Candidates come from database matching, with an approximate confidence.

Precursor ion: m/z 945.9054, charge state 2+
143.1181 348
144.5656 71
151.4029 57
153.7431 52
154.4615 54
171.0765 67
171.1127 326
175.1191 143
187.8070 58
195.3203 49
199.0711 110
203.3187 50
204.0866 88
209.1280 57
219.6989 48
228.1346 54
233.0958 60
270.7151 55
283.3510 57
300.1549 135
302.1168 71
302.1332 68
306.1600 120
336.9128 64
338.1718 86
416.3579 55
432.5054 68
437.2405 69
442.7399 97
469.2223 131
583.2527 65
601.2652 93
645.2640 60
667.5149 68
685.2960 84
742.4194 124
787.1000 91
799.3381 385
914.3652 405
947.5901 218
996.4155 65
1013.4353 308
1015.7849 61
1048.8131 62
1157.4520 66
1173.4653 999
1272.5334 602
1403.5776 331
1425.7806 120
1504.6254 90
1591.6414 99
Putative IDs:
1) GLESTMVC(+57.02)VDNSEYMR: almost certain
Chemical formula: C76H123N21O29S3
Theoretical neutral mass: 1889.7958 Da
Precursor mass error: +0.3 ppm
Backbone bonds with an ion: 13 of 15
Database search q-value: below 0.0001
Annotation: 143.1181 = a2, 171.1127 = b2, 175.1191 = y1, 233.0958 = internal TM, 300.1549 = b3, 306.1600 = y2, 469.2223 = y3, 601.2652 = b6-H2O, 685.2960 = y5, 799.3381 = y6, 914.3652 = y7, 996.4155 = y8-NH3, 1013.4353 = y8, 1173.4653 = y9, 1272.5334 = y10, 1403.5776 = y11, 1504.6254 = y12, 1591.6414 = y13

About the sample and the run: Origin (species): Dicentrarchus labrax. Recorded for this sample: material: liver; time: 85 days of feeding. Proteolysis: trypsin. Measurements were performed with Q Exactive as the instrument.